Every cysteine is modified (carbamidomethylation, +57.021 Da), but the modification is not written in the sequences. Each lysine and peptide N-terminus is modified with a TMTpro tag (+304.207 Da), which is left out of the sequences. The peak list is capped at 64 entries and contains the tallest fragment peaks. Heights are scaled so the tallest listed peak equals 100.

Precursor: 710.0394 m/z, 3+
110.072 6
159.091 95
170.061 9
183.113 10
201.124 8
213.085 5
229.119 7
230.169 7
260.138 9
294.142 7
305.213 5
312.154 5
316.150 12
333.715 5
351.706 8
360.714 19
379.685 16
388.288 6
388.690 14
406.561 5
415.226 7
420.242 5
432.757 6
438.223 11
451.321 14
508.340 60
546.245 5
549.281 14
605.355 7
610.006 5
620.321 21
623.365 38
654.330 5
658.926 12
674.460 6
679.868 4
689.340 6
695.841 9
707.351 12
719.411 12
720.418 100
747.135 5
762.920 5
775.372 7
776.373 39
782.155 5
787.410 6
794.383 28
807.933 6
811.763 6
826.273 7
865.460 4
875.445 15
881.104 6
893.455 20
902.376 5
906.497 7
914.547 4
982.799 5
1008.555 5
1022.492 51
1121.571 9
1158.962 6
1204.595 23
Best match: DEASSVEVTWPDGK (99%)
Elemental formula: C81[13C]14H148N18[15N]4O32; Theoretical neutral mass: 2127.0981 Da; Mass error: -0.8 ppm; Explained intensity: 72%; Bond coverage: 13 of 13; From protein: Cartilage acidic protein 1 (CRTAC1, Q9NQ79); Protein positions: 498-511; Observed mass: 2127.096 Da; Order not fixed by the main ion series: none
Assigned peaks:
159.09 imm W
183.11 internal VT-18
201.12 internal VT
213.09 internal PD
229.12 internal VE
305.21 intact tag
316.15 internal SVE
351.71 y4-18^2+
360.71 y4^2+
420.24 b1
451.32 y1
508.34 y2
549.28 b2
605.36 y3-18
620.32 b3
623.37 y3
689.34 b4-18
707.35 b4
720.42 y4
776.37 b5-18
794.38 b5
865.46 a6
875.45 b6-18
893.46 b6
906.50 y5
1022.49 b7
1121.57 b8
1204.60 b9-18

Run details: The sample comes from Homo sapiens. Recorded for this sample: run type: fraction series; material: spinal cord tissue; extract: high-pH reversed-phase peptide fraction; fraction: 55. Protein cleavage by trypsin. Run on Orbitrap Astral, fragmented with HCD.